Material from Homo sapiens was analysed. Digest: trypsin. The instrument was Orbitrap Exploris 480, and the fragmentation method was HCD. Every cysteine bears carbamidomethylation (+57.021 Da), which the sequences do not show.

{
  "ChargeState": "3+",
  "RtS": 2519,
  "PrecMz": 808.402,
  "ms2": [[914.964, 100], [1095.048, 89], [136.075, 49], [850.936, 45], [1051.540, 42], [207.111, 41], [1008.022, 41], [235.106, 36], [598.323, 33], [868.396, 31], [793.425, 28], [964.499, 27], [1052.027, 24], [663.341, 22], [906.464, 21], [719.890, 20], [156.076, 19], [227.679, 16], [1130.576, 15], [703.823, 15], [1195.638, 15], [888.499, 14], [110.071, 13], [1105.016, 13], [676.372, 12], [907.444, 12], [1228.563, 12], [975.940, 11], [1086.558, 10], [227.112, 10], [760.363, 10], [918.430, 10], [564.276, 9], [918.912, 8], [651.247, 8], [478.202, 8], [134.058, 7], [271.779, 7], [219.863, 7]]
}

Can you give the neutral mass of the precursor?
The m/z less the proton mass (1.00728), all multiplied by 3, is 2422.184 Da.

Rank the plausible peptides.
YASSSVQDFSRPPPQLVSTSNR, probability 0.99

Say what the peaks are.
y5+ (564.28), y6+ (663.34), y11+ (1195.64), y11++ (598.32), y12++ (676.37), y13++ (719.89), y14++ (793.43), y15++ (850.94), y16++ (914.96), y17++ (964.50), y18++ (1008.02), y19++ (1051.54), y20++ (1095.05), y21++ (1130.58), b2+ (235.11), b11+ (1228.56), b14++ (760.36), y16-NH3++ (906.46), a2+ (207.11), immonium Y (136.08)

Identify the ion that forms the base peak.
At m/z 914.964: y16++, corresponding to the last 16 residues (QDFSRPPPQLVSTSNR), charge 2+.

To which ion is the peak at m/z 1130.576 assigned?
m/z 1130.576, ion y21++, the last 21 residues (ASSSVQDFSRPPPQLVSTSNR), charge 2+.

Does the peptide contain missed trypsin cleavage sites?
No site was missed.